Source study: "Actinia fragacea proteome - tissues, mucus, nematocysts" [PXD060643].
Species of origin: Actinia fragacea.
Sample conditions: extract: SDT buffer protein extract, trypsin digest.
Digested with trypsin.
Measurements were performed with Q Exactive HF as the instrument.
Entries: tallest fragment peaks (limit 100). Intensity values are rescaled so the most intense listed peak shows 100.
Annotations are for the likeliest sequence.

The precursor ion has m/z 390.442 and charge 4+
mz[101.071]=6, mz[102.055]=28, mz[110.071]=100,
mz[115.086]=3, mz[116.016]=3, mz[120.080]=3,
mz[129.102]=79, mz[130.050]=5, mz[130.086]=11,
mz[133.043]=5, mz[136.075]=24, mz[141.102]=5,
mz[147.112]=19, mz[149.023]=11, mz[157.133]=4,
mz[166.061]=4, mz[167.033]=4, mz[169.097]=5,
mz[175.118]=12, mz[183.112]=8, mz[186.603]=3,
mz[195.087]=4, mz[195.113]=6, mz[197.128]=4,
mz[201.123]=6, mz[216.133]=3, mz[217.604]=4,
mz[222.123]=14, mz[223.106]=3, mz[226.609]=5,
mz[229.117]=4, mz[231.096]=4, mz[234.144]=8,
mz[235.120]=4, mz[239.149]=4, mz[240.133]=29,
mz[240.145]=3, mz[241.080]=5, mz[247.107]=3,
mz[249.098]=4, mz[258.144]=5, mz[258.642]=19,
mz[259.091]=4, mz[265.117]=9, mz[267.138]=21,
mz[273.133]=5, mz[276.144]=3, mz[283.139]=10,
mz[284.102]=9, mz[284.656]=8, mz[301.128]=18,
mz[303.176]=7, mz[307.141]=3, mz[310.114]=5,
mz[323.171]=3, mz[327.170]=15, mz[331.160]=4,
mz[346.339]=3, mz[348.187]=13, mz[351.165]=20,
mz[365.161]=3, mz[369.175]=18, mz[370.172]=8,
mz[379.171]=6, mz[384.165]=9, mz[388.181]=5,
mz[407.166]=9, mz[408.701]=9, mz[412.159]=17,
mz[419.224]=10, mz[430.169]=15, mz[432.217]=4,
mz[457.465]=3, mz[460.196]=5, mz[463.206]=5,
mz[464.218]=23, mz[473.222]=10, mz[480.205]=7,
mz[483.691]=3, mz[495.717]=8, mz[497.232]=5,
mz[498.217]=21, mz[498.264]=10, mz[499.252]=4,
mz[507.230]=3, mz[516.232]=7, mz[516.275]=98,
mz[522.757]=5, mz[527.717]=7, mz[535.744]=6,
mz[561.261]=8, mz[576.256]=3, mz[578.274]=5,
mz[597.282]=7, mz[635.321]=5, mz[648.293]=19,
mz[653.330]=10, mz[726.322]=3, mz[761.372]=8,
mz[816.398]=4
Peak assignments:
mz,ion
147.112,y1
234.144,y2
348.187,y3
419.224,y4
516.275,y5
258.642,y5(2+)
653.330,y6
327.170,y6(2+)
816.398,y7
408.701,y7(2+)
473.222,y8(2+)
522.757,y9(2+)
129.102,y1-18
130.086,y1-17
216.133,y2-18
331.160,y3-17
498.264,y5-18
499.252,y5-17
635.321,y6-18
464.218,y8-18(2+)
578.274,y10-18(2+)
239.149,b2-18
240.133,b2-17
120.080,b2-18(2+)
369.175,b3-17
497.232,b4-18
498.217,b4-17
597.282,b5-17
726.322,b6-17
101.071,a1
141.102,internal-PA-28
169.097,internal-PA
201.123,internal-EV-28
229.117,internal-EV
231.096,internal-EE-28
241.080,internal-EE-18
258.144,internal-KE
259.091,internal-EE
273.133,internal-YH-28
283.139,internal-PAN
301.128,internal-YH
370.172,internal-PANS
412.159,internal-EYH-18
430.169,internal-EYH
102.055,imm E
110.071,imm H
136.075,imm Y
Call: QKEEVEYHPANSK 0.99
Formula: C67H103N19O24 | Monoisotopic mass: 1557.7423 Da | Matched intensity: 68% | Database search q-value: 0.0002